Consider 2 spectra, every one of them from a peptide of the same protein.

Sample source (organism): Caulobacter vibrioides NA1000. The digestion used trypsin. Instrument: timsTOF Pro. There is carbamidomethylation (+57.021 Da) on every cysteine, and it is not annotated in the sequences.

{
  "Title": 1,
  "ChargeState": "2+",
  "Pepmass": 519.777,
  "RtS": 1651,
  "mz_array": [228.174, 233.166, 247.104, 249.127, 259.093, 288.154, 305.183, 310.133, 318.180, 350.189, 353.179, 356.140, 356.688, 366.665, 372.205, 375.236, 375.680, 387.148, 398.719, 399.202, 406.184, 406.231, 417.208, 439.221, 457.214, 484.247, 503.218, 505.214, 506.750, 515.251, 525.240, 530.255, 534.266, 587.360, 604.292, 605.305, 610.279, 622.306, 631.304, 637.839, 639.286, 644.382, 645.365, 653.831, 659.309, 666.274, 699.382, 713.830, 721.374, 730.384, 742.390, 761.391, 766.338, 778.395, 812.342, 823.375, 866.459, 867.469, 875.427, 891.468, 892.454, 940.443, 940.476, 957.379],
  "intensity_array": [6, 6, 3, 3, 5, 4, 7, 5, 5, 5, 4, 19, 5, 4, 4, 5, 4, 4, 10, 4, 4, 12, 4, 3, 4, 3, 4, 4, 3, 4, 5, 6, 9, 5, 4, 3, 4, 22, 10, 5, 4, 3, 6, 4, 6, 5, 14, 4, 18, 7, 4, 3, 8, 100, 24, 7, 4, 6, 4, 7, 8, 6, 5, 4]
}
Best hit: FLGVSETSAK
Probability correct: 0.99
Labelled peaks:
* 233.17 = a2
* 288.15 = y3-NH3
* 305.18 = y3
* 318.18 = b3
* 406.23 = y4
* 604.29 = y6-H2O
* 622.31 = y6
* 721.37 = y7
* 778.40 = y8

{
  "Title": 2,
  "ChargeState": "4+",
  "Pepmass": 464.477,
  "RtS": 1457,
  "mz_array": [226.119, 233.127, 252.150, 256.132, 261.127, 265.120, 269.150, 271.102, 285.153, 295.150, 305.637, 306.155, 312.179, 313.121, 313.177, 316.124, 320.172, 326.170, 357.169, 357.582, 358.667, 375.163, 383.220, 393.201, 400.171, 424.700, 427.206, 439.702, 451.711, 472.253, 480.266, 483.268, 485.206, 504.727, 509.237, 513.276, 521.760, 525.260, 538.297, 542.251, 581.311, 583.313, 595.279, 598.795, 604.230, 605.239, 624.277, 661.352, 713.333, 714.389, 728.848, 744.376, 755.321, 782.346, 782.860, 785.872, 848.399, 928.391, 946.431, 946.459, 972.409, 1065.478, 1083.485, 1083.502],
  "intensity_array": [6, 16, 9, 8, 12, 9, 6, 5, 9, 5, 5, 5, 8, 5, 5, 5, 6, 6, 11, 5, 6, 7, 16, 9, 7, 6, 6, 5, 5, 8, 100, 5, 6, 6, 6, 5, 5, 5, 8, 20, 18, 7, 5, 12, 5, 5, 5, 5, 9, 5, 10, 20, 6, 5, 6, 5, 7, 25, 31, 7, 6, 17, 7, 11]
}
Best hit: NAVNPYLHSDYTPAHR
Probability correct: 0.99
Labelled peaks:
* 265.12 = int YT
* 285.15 = b3
* 295.15 = y2-NH3
* 306.16 = int PAH
* 312.18 = y2
* 375.16 = int NPY
* 383.22 = y3
* 480.27 = y4
* 542.25 = y9 2+
* 581.31 = y5
* 598.80 = y10 2+
* 728.85 = y12 2+
* 744.38 = y6
* 785.87 = y13 2+
* 946.43 = y8
* 1065.48 = y9-H2O
* 1083.50 = y9

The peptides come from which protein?
Signal peptide peptidase A (sppA, A0A0H3C8B4).

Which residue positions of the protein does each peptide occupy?
NAVNPYLHSDYTPAHR (190-205), FLGVSETSAK (543-552).

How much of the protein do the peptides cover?
26 of 594 residues (4%).